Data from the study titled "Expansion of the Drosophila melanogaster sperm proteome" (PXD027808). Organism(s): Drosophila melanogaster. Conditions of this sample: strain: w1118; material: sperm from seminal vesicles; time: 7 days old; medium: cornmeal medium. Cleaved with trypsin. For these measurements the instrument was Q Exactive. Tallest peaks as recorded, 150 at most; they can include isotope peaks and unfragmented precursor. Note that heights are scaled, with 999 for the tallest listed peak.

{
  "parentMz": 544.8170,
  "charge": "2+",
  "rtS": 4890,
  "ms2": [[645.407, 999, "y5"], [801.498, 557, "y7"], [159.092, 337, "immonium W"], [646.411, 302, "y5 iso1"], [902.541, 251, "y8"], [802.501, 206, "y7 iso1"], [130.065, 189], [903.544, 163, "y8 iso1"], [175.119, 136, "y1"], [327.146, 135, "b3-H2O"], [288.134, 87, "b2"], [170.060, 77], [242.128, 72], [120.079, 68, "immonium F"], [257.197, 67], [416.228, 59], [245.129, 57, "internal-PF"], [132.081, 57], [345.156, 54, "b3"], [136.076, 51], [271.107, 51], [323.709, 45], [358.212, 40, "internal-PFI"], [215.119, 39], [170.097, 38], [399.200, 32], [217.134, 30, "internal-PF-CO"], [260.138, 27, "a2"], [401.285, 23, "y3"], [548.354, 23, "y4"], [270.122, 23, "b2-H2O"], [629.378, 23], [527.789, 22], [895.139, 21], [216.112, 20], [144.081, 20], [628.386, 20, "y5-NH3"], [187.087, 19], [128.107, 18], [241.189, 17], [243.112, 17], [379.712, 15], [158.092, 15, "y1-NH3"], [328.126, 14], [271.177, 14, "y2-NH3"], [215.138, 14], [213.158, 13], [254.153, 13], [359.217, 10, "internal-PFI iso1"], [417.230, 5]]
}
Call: WTGVPFILR
Confidence in the match: 99%
Mods: none; Chemical formula: C54H81N13O11; Calculated monoisotopic mass: 1087.6179 Da; Precursor mass error: +1.5 ppm; Matched intensity: 78%; Measured neutral mass: 1087.619 Da